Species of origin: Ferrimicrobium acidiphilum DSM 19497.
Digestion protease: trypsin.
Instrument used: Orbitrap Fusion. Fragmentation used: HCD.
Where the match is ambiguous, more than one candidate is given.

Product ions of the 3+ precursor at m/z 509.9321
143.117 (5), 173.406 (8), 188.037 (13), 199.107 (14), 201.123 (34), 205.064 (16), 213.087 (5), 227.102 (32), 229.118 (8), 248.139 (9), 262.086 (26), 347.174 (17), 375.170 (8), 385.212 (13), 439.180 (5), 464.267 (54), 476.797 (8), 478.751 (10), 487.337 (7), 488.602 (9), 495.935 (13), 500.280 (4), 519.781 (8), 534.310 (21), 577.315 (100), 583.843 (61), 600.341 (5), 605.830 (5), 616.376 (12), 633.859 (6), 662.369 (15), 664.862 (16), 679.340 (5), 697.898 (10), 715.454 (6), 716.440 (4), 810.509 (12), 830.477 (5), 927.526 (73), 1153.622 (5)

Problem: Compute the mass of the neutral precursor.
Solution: Subtract 1.00728 from the m/z and multiply the result by 3: 1526.774 Da.

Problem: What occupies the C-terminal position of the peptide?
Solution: K (lysine).

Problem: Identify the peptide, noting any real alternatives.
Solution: GM[+15.9949]GLPEPDVEALRK
Estimated confidence: 99%

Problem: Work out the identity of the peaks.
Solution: 199.107 = int(PE-CO) | 201.123 = int(VE-CO) | 205.064 = b2 | 213.087 = int(PD) | 227.102 = int(PE) | 229.118 = int(VE) | 262.086 = b3 | 347.174 = a4 | 375.170 = b4 | 439.180 = int(PEPD) | 464.267 = y8++ | 487.337 = y4 | 488.602 = prec-CH4SO+++ | 519.781 = y9-H2O++ | 577.315 = y10++ | 616.376 = y5 | 633.859 = y11++ | 662.369 = y12++ | 715.454 = y6 | 830.477 = y7 | 927.526 = y8 | 1153.622 = y10

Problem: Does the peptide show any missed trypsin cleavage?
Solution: Yes; the enzyme missed 1, after R13.

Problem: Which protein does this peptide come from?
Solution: Branched-chain-amino-acid aminotransferase (ilvE1, A0A0D8FYM5), residues 58 to 71.